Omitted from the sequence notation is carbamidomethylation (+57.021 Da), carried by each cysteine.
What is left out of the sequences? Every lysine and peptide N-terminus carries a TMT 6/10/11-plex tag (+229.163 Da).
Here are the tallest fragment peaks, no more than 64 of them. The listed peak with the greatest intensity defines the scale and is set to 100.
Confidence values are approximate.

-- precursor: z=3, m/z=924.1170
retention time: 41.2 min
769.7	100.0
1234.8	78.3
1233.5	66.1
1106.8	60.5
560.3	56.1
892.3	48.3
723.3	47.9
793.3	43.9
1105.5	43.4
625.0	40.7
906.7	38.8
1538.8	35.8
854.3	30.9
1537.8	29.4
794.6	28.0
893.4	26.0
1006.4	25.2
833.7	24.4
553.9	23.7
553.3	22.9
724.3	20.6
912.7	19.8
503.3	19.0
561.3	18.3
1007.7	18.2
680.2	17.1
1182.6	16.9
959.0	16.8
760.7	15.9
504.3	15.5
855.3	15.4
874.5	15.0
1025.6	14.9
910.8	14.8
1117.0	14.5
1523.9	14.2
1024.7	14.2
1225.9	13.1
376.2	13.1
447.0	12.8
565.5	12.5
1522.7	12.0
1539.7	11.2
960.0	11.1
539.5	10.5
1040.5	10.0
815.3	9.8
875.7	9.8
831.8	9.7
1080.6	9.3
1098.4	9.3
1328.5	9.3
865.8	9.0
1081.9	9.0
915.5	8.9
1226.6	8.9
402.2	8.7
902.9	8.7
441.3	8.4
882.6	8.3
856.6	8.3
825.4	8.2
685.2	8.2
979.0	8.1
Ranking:
#1 DGDYIVNVQPIDDGWMYGTVQR - almost certain, 99%
PTMs: only the fixed ones
Precursor error: +0.7 ppm
Bond coverage: 13 of 21
Protein: Nebulette (NEBL, O76041)
Location: 977-998
Taxon: Homo sapiens
Measured neutral mass: 2769.329 Da
Order not fixed by the main ion series: D1-Y4, P10-G14, Q21-R22
Ion assignments: y3 at 402.2 | y4 at 503.3 | y5 at 560.3 | y6 at 723.3 | y7 at 854.3 | y8 at 1040.5 | y13²⁺ at 769.7 | y14²⁺ at 833.7 | b4 at 680.2 | b5 at 793.3 | b6 at 892.3 | b7 at 1006.4 | b8 at 1105.5 | b9 at 1233.5 | b14²⁺ at 865.8 | b15²⁺ at 959.0 | b16²⁺ at 1024.7 | b20²⁺ at 1234.8 | y5 isotope at 561.3 | y6 isotope at 724.3 | y7 isotope at 855.3 | b6 isotope at 893.4

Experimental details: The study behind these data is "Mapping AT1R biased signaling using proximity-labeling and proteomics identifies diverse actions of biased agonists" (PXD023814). The sample was prepared from Homo sapiens. Experimental condition: material: cells (streptavidin-enriched proximity-labeled proteins); genotype: doxycycline-inducible AT1R-APEX overexpression; extract: biotin-streptavidin enrichment; method: TMT multiplexed labeling, Orbitrap. The enzyme used for digestion was trypsin. MS/MS fragmentation: CID. Fragment masses are of low resolution, good to about 0.5 m/z.